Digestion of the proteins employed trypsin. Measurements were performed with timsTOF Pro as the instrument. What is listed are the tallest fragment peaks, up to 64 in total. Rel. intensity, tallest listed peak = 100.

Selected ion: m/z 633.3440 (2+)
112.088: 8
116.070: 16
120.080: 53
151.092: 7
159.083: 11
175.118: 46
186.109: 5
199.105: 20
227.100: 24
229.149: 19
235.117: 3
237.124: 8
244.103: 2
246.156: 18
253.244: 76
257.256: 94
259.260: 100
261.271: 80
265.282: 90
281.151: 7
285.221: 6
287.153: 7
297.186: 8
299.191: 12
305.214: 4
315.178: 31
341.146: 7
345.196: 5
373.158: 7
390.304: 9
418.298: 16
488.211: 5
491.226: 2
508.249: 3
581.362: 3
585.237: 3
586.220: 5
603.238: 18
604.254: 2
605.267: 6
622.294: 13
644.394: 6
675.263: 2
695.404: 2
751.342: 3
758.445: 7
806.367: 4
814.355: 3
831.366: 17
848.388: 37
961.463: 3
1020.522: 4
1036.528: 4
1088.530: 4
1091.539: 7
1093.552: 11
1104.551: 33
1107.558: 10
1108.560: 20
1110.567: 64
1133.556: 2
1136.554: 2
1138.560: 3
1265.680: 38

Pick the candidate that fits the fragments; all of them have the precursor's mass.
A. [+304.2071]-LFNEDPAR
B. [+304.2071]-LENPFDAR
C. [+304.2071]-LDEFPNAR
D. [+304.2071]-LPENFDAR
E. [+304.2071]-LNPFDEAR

[+304.2071]-LPENFDAR, candidate D.

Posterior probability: 0.99
Explained peaks:
y1	175.118
y2	246.156
y4	508.249
y5	622.294
y6	751.342
y7	848.388
b1	418.298
b3	644.394
b4	758.445
b6	1020.522
y4-17	491.226
y5-17	605.267
y7-17	831.366
a1	390.304
precursor	1265.680
int. PEN	341.146
int. PENF	488.211
int. PENFD	603.238
imm. R-17	112.088
imm. F	120.080
cleaved tag	305.214